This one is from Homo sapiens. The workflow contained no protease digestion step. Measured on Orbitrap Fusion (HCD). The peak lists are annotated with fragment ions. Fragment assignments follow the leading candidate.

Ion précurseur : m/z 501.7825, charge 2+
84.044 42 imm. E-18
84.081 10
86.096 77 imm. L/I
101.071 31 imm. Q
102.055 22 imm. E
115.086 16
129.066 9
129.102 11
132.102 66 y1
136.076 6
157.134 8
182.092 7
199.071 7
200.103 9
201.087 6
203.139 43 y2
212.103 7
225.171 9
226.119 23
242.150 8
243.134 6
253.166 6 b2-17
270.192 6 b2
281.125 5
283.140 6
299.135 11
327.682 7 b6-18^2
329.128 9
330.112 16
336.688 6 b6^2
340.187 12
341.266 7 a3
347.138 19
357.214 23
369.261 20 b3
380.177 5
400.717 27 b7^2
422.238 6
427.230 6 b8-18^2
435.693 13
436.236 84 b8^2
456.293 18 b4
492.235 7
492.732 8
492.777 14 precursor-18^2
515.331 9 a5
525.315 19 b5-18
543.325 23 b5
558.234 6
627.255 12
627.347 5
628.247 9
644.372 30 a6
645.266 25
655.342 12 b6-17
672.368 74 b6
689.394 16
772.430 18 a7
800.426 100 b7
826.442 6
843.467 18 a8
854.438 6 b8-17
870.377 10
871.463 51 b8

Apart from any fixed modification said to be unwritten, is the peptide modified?
The answer is no.

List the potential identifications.
  RLVSSEQAL | 0.99
Apparently also in the isolation window: QAM(ox)PNSPQL [z=2] - b2 200.103, b3 347.138, y3 357.214, b5 558.234, b6 645.266, b8 870.377